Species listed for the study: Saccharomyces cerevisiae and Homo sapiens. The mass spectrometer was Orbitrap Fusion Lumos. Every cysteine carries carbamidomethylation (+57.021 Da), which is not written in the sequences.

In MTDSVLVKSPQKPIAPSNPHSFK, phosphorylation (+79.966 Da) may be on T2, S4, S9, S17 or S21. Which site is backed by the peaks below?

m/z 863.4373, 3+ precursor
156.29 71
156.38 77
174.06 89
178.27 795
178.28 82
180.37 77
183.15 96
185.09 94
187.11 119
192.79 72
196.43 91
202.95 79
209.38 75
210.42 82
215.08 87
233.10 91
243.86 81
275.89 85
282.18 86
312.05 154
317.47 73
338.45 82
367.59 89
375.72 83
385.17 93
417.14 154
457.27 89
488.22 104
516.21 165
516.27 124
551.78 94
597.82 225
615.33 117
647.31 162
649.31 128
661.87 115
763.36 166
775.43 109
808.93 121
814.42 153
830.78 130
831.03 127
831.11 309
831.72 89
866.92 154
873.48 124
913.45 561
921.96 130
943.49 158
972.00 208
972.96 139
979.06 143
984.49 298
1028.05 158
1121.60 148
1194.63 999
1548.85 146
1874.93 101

So it is S9: MTDSVLVKS(ph)PQKPIAPSNPHSFK. ion(s): b6 at 647.31 and y18++ at 1028.05 | fits: S9 | does not fit: S4. The observation of b2 at 233.10, b6 at 647.31 and y18++ at 1028.05 is consistent with S9 and inconsistent with T2. A modification at S9 accounts for y11++ at 597.82, y9 at 984.49 and y11 at 1194.63, whereas one at S17 does not.

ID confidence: 99%
Annotated peaks: 615.33 [y5], 913.45 [y8], 984.49 [y9], 1194.63 [y11], 597.82 [y11++], 661.87 [y12++], 921.96 [y16++], 1028.05 [y18++], 233.10 [b2], 647.31 [b6], 808.93 [y15-H3PO4++], 979.06 [y18-H3PO4++], 215.08 [b2-H2O], 417.14 [b4-H2O], 516.21 [b5-H2O], 943.49 [b9-H3PO4], 830.78 [parent-H3PO4+++], 185.09 [internal PS], 187.11 [internal SV], 282.18 [internal PIA], 831.11 [parent-H3PO4+++ isotope]